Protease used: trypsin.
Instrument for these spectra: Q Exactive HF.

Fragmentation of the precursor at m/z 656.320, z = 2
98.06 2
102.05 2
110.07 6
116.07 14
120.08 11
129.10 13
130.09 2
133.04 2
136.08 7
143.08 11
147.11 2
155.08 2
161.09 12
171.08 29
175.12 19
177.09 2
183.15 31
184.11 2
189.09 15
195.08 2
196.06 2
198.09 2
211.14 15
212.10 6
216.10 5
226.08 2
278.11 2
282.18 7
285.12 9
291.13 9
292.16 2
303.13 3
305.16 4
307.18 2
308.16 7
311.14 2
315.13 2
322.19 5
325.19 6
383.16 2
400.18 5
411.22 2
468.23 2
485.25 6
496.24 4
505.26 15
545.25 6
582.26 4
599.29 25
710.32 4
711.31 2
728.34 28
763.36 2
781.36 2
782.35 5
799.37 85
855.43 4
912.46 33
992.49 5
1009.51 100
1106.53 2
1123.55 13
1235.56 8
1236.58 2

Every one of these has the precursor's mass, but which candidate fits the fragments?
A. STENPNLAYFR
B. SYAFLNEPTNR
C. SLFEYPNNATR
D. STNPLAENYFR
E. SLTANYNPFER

Best fit: D
Number of matched b and y ions: 5 for A, 1 for B, 1 for C, 13 for D and 1 for E.

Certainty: 0.99
Marked peaks:
* 102.05 = immonium E
* 120.08 = immonium F
* 136.08 = immonium Y
* 161.09 = a2
* 171.08 = b2-H2O
* 175.12 = y1
* 183.15 = int PL-CO
* 184.11 = int NP-CO
* 189.09 = b2
* 198.09 = int TN-H2O
* 211.14 = int PL
* 212.10 = int NP
* 216.10 = int TN
* 278.11 = int NY
* 282.18 = int PLA
* 285.12 = b3-H2O
* 303.13 = b3
* 305.16 = y2-NH3
* 311.14 = int YF
* 315.13 = int AEN
* 322.19 = y2
* 325.19 = int NPL
* 383.16 = b4-NH3
* 400.18 = b4
* 411.22 = int PLAE
* 468.23 = y3-NH3
* 485.25 = y3
* 496.24 = b5-NH3
* 505.26 = y8++
* 599.29 = y4
* 710.32 = y5-H2O
* 711.31 = y5-NH3
* 728.34 = y5
* 781.36 = y6-H2O
* 782.35 = y6-NH3
* 799.37 = y6
* 912.46 = y7
* 992.49 = y8-NH3
* 1009.51 = y8
* 1106.53 = y9-NH3
* 1123.55 = y9